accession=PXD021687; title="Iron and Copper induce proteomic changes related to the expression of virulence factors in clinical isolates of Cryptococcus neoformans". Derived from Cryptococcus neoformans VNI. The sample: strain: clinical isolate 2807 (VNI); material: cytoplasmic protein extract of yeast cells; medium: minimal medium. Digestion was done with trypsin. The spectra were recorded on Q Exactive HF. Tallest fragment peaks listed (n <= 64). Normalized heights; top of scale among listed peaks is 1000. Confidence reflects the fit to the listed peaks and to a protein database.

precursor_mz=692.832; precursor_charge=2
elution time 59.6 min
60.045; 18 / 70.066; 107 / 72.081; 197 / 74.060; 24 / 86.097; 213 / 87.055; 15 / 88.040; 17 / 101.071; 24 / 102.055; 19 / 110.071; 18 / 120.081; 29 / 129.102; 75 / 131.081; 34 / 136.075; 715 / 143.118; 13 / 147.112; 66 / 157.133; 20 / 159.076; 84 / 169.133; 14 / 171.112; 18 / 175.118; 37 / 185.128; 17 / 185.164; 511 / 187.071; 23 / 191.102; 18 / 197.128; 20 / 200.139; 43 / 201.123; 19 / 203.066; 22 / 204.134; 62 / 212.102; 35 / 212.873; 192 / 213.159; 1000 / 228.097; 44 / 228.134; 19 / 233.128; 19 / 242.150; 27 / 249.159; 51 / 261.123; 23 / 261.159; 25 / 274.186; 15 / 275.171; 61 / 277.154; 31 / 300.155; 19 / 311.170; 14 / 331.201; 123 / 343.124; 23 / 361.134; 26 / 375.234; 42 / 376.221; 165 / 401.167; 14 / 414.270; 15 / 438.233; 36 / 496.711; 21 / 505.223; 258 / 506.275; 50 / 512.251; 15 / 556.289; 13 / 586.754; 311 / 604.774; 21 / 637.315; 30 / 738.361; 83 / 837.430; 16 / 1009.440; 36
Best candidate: VLYPNDNMYAGK
Confidence: very high
Close rivals: nothing close
Modified residues: none
Molecular formula: C62H93N15O19S
Calculated monoisotopic mass: 1383.6493 Da
Explained intensity: 75%
Cleavages seen: 6 of 11
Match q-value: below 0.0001
From protein: Alpha-1,4 glucan phosphorylase (CNAG_06666, J9VRE2)
Position in protein: 370-381
Protein's organism: Cryptococcus neoformans
Measured neutral mass: 1383.649 Da
Order not fixed by the main ion series: V1-L2, P4-M8
Assigned peaks: 147.112 (y(1)) | 204.134 (y(2)) | 275.171 (y(3)) | 438.233 (y(4)) | 1009.440 (y(9)) | 505.223 (y(9)^2) | 586.754 (y(10)^2) | 213.159 (b(2)) | 376.221 (b(3)) | 129.102 (y(1)-H2O) | 496.711 (y(9)-NH3^2) | 185.164 (a(2)) | 212.102 (PN internal) | 233.128 (YP-CO internal) | 249.159 (LY-CO internal) | 261.123 (YP internal) | 277.154 (LY internal) | 70.066 (immonium P) | 72.081 (immonium V) | 86.097 (immonium L/I) | 87.055 (immonium N) | 88.040 (immonium D) | 136.075 (immonium Y)